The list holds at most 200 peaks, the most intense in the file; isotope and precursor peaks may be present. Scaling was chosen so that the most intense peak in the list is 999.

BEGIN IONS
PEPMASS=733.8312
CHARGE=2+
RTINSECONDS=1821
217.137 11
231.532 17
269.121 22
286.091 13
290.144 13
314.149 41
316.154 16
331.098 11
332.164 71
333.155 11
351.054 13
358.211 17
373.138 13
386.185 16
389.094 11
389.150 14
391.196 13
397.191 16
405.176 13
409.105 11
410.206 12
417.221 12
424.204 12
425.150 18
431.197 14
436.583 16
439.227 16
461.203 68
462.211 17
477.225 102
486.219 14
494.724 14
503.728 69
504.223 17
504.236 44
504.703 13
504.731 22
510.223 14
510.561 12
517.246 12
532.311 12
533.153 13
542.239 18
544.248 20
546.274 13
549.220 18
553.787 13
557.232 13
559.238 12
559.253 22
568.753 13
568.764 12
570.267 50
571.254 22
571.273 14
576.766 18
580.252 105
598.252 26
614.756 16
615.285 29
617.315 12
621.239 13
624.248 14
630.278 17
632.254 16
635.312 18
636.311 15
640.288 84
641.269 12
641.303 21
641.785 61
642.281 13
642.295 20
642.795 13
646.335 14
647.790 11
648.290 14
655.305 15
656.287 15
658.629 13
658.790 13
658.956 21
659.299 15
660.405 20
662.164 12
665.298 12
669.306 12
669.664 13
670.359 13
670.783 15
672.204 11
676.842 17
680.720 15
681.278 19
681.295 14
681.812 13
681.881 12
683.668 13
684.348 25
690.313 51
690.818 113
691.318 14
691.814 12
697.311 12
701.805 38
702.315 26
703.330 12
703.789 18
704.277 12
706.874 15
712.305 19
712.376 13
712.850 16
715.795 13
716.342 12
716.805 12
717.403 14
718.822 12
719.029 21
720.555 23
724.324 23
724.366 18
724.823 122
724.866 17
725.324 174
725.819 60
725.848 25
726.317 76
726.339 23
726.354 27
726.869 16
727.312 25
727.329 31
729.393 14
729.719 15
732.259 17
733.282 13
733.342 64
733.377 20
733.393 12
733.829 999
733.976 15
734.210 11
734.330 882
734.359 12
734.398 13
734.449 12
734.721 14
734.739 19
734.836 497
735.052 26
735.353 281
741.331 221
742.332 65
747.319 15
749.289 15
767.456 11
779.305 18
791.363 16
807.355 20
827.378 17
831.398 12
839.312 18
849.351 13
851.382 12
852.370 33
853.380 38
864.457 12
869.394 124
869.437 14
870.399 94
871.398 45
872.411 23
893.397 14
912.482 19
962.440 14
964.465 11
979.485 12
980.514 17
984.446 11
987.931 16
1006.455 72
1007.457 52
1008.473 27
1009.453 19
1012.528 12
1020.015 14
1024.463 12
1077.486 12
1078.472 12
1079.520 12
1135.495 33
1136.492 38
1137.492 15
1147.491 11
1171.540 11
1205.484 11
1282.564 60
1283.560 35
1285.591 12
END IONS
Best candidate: SPFEHQTYC[+71.0371]QR
Estimated probability: 0.99
Modifications: propionamide on C9; Error: +4.8 ppm; Explained intensity: 53%; Bond coverage: 8 of 10; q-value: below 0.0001; Neutral mass: 1465.648 Da; Stretches of unproven order: C9-R11
Fragment assignments: 733.829 [prec²⁺]; 734.330 [prec²⁺+i]; 741.331 [y5]; 725.324 [prec-NH3²⁺]; 869.394 [y6]; 724.823 [prec-H2O²⁺]; 580.252 [b5-H2O]; 477.225 [y3]; 870.399 [y6+i]; 640.288 [y4]; 726.317 [b6]; 1006.455 [y7]; 332.164 [b3]; 503.728 [y7²⁺]; 461.203 [b4]; 742.332 [y5+i]; 641.785 [y9²⁺]; 1282.564 [y9]; 725.819 [prec-NH3²⁺+i]; 1007.457 [y7+i]; 690.313 [y10²⁺]; 871.398 [y6+2i]; 314.149 [b3-H2O]; 1136.492 [y8+i]; 1283.560 [y9+i]; 1135.495 [y8]; 852.370 [y6-NH3]; 559.253 [y8-H2O²⁺]; 542.239 [int. FEHQ]; 827.378 [b7]; 1137.492 [y8+2i]; 494.724 [y7-H2O²⁺]; 642.281 [y9²⁺+i]; 851.382 [y6-H2O]

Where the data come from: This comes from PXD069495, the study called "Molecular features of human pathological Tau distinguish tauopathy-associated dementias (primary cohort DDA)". The sample was taken from Homo sapiens. The peptides result from digestion with trypsin. MS/MS acquired on timsTOF Pro.